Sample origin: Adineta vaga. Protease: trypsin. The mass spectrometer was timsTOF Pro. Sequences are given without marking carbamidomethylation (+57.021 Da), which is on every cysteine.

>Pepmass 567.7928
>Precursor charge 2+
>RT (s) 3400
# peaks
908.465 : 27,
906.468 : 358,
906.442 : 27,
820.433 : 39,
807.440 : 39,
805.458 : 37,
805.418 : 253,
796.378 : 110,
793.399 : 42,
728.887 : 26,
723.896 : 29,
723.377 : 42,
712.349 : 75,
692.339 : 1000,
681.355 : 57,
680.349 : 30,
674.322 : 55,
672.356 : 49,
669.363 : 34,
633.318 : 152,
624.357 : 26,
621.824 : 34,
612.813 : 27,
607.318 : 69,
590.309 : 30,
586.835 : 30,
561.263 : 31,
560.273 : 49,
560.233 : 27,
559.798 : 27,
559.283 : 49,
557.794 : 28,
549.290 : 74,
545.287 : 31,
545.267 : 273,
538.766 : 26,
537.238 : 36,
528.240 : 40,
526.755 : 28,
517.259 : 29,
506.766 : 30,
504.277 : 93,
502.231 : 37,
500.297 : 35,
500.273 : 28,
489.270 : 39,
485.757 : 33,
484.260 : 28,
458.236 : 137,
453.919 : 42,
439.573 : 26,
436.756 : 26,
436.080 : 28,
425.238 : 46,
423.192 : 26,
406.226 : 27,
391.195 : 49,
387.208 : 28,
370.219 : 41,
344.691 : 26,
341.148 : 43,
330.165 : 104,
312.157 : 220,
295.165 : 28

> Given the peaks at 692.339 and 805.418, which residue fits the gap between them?
It works out to 113.079, which fits leucine or isoleucine (L/I) (residue mass 113.084).

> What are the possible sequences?
DITIFSPEGR (0.99)

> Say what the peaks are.
y4 458.236, y5 545.267, y6 692.339, y7 805.418, y8 906.468, b3 330.165, y5-NH3 528.240, y6-H2O 674.322, b3-H2O 312.157, b4-H2O 425.238, prec-NH3++ 559.283

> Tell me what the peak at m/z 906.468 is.
The m/z 906.468 peak is y8, meaning the last 8 residues (TIFSPEGR), charge 1+.

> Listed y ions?
y4, y5, y6, y7 and y8.

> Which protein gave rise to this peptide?
Proteasome subunit alpha type (EDS130_LOCUS9534, A0A813ZCM5, Adineta ricciae), residues 12 to 21; the same sequence is also encoded elsewhere (other genes: 9).